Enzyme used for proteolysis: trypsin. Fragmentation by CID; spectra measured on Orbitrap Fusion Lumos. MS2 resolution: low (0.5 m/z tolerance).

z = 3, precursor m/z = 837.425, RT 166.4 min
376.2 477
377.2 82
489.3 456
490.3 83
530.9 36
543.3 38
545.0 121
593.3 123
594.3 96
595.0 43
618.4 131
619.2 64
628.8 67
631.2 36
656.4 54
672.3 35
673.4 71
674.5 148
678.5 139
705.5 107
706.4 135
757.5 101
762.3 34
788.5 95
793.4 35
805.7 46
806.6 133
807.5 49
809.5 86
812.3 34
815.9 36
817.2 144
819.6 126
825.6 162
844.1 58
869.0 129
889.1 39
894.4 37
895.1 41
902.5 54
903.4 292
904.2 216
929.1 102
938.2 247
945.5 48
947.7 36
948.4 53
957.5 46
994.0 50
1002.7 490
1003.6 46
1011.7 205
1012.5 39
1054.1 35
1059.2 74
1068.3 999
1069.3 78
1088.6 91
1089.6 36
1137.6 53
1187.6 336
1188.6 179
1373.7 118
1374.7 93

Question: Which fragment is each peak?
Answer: [(376.2, "y1"), (489.3, "y2"), (618.4, "y3"), (705.5, "y4"), (806.6, "y5"), (1137.6, "y8"), (673.4, "b4"), (902.5, "b6"), (1088.6, "b7"), (545.0, "b7^2+"), (1187.6, "b8"), (1373.7, "b10"), (903.4, "b14^2+"), (1011.7, "b16^2+"), (1068.3, "b17^2+"), (656.4, "b4-17"), (628.8, "b9-18^2+"), (678.5, "b10-18^2+"), (844.1, "b13-18^2+"), (938.2, "b15-18^2+"), (1002.7, "b16-18^2+"), (1059.2, "b17-18^2+"), (377.2, "y1 isotope"), (490.3, "y2 isotope"), (619.2, "y3 isotope"), (807.5, "y5 isotope"), (1089.6, "b7 isotope"), (1188.6, "b8 isotope"), (1374.7, "b10 isotope")]

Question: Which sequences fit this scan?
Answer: (tmt)-VQDTDNWVSVDSETSEIK(tmt)
How sure: near certain

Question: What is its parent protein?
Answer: Desmoglein 2 (Dsg2, A0A8I6AG90), residues 437 to 454.

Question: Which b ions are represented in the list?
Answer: b4, b6, b7, b8, b10, b14, b16 and b17.